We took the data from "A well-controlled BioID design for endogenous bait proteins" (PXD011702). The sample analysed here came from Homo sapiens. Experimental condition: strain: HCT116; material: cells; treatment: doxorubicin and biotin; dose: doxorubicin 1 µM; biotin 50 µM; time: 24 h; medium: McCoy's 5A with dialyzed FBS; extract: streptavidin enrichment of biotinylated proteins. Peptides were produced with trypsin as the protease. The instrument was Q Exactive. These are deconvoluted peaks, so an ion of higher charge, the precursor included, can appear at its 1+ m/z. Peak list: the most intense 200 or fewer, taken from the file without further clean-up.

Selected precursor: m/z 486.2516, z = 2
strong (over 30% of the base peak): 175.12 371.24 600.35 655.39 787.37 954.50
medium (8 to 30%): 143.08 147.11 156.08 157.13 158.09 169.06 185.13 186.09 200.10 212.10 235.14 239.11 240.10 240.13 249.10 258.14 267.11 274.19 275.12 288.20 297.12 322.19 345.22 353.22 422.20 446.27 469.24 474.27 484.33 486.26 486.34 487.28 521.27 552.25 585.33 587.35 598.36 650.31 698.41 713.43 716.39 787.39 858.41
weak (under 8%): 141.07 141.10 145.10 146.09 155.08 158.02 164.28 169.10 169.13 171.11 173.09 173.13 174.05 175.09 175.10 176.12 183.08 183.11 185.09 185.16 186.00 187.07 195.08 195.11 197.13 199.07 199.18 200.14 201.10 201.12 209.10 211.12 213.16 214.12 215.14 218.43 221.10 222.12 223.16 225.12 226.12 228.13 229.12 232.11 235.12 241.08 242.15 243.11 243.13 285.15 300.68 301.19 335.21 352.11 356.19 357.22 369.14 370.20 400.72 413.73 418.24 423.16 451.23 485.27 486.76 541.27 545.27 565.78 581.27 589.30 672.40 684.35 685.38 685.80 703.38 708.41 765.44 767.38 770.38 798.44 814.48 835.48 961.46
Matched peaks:
a2: 157.13
b2: 185.13
b4++: 226.12
y2-H2O: 243.11
b3: 322.19
b6++: 356.19
b4: 451.23
y4: 521.27
y5: 650.31
y6: 787.37
y7: 858.41
Peptide matches:
#1 LAHEFLQN, 0.50
Precursor neutral mass: 970.489 Da